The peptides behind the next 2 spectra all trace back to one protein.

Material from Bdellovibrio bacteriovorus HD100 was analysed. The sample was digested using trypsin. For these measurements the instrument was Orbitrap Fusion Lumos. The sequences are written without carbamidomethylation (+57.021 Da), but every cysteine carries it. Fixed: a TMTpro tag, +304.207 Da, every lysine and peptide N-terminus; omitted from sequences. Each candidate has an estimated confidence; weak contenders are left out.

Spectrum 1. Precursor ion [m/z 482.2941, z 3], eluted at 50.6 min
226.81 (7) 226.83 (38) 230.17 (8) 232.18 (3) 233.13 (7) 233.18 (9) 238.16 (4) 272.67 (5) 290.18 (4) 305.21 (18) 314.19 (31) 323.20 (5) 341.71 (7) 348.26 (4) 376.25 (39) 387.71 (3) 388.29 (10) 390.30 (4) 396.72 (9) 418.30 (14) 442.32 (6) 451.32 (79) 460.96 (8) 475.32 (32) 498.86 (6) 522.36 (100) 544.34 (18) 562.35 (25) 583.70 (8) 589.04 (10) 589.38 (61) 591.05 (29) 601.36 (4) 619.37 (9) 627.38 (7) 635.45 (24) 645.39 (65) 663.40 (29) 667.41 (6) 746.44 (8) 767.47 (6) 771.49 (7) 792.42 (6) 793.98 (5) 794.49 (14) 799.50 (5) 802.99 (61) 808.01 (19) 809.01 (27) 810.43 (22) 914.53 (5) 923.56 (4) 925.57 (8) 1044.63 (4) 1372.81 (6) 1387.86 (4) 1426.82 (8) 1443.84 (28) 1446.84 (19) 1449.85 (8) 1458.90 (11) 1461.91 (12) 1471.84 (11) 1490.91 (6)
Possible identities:
1) AVSTM(+15.99)IAK | 0.99
Ions assigned: y1 451.32; y2 522.36; y3 635.45; b1 376.25; b2 475.32; b3 562.35; b4 663.40; b5 810.43; b3-H2O 544.34; b4-H2O 645.39; b5-CH4SO 746.44; b5-H2O 792.42; a1 348.26; precursor-CH4SO^3+ 460.96; intact tag 305.21

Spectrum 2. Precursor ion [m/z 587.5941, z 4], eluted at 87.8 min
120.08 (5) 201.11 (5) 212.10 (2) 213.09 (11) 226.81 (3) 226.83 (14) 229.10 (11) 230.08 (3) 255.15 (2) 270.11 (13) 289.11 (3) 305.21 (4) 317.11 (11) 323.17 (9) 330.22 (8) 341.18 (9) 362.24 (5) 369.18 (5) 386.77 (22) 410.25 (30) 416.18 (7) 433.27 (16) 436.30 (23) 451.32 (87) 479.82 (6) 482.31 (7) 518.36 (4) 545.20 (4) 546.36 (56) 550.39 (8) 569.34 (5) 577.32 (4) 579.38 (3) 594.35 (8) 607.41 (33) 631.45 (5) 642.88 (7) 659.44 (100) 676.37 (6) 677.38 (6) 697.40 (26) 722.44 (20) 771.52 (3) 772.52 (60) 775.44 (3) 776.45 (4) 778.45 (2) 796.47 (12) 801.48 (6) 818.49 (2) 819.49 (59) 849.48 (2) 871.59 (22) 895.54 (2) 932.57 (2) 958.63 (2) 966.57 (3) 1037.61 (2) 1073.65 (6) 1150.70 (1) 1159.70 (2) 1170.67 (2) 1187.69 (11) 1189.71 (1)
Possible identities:
1) GALLLVSDNPMIPDGVK | 0.99
Ions assigned: y1 451.32; y2 550.39; y3 607.41; y4 722.44; y5 819.49; y5^2+ 410.25; y6 932.57; b1 362.24; b2 433.27; b3 546.36; b4 659.44; b5 772.52; b6 871.59; b7 958.63; b8 1073.65; b9 1187.69; y5-H2O 801.48; b9-NH3 1170.67; a3 518.36; a4 631.45; a9 1159.70; internal PM-CO 201.11; internal NP 212.10; internal PD 213.09; internal PM 229.10; internal DN 230.08; internal PDG 270.11; internal SDN 317.11; internal PDGV 369.18; internal VSDN 416.18; intact tag 305.21

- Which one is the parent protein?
  AMP nucleosidase (amn, Q6MNL5).

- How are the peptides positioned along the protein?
  AVSTMIAK (139-146), GALLLVSDNPMIPDGVK (201-217).

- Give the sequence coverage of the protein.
  The covered part amounts to 25 of 257 residues (10%).